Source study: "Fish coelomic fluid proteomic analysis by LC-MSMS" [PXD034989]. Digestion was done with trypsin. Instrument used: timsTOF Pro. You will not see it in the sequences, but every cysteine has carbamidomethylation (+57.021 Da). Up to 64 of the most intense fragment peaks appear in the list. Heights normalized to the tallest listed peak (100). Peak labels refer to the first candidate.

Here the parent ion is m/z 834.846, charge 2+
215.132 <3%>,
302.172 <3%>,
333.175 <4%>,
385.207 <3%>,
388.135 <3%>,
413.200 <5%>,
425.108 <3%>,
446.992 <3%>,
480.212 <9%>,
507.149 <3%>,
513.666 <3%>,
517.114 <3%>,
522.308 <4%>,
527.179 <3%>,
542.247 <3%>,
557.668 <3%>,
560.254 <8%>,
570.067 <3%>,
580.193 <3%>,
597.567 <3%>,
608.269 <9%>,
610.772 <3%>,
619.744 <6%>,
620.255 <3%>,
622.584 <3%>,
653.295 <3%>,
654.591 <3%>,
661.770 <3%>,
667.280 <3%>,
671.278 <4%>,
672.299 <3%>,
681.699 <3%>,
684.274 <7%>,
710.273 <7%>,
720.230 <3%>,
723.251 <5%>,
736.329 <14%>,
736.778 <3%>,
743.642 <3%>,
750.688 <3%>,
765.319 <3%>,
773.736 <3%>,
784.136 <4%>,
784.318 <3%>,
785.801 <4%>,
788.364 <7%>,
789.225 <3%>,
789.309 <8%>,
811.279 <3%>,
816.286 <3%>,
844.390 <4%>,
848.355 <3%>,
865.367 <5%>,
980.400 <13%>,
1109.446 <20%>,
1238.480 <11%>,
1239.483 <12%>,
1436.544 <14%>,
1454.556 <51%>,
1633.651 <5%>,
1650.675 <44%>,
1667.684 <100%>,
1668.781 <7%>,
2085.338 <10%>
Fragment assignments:
- 333.18: y3 +EGK
- 480.21: y4 +M(ox)
- 608.27: y5 +Q
- 736.33: y6 +Q
- 865.37: y7 +E
- 980.40: y8 +D
- 1109.45: y9 +E
- 1238.48: y10 +E
- 619.74: y10++
- 684.27: y11++ +E
- 1454.56: y12 +S
- 784.32: y13++ +L
- 302.17: b3 +TLS
- 560.25: b5 +EE
- 848.36: y7-NH3
- 1436.54: y12-H2O
- 413.20: b4-H2O
- 542.25: b5-H2O
- 671.28: b6-H2O
- 388.14: internal-EEE
- 1239.48: y10 isotope
Assignment: TLSEEEDEQQM(ox)EGK
Reliability: 99%
Formula: C65H105N17O32S | Calculated monoisotopic mass: 1667.6832 Da | Backbone bonds with an ion: 11 of 13 | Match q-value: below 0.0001 | Neutral mass: 1667.677 Da